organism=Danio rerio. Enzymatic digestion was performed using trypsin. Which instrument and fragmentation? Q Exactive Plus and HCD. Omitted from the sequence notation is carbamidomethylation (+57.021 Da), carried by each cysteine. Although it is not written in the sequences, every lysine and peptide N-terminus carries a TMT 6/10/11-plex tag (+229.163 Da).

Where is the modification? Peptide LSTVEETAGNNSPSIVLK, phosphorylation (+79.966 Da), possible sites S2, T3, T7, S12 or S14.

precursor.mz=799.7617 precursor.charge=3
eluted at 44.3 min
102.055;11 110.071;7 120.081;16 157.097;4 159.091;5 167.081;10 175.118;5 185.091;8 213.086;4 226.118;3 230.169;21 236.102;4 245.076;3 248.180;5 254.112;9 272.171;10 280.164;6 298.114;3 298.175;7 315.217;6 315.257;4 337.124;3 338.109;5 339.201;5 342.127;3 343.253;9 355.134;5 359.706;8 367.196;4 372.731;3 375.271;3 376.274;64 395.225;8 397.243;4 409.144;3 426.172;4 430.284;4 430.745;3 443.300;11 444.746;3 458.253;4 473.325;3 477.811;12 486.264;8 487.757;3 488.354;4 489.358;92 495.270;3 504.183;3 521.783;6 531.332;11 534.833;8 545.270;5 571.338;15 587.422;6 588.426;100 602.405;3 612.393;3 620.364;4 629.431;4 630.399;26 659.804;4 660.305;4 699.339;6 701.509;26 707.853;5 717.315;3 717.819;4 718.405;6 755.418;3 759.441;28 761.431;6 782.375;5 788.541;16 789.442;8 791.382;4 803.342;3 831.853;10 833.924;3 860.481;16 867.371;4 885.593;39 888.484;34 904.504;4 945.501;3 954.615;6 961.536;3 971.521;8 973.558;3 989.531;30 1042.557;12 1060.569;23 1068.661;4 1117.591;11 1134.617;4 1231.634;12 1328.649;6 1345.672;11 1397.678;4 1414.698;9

Site = S12; peptide = LSTVEETAGNNS[+79.9663]PSIVLK. y6++ at 443.300, y5 at 788.541 and y6 at 885.593: consistent with S12, not with S14. Take b7 at 989.531, b8 at 1060.569 and b10 at 1231.634: this evidence fits S12 and not T7. It is S12, and not T3, that fits b5 at 759.441, b6 at 888.484 and b7 at 989.531.

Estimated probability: 0.99
Peak identities: 376.274: y1, 489.358: y2, 588.426: y3, 701.509: y4, 788.541: y5, 885.593: y6, 443.300: y6++, 343.253: b1, 430.284: b2, 531.332: b3, 630.399: b4, 759.441: b5, 888.484: b6, 989.531: b7, 1060.569: b8, 1117.591: b9, 1231.634: b10, 1345.672: b11, 954.615: y7-H3PO4, 477.811: y7-H3PO4++, 1068.661: y8-H3PO4, 534.833: y8-H3PO4++, 620.364: y10-H3PO4++, 612.393: b4-H2O, 971.521: b7-H2O, 1042.557: b8-H2O, 1328.649: b11-NH3, 1414.698: b12-H3PO4, 315.257: a1, 602.405: a4, 961.536: a7, 157.097: int PS-CO, 167.081: int PS-H2O, 185.091: int PS, 280.164: int PSI-H2O, 298.175: int PSI, 397.243: int PSIV, 102.055: Imm-E, 230.169: intact tag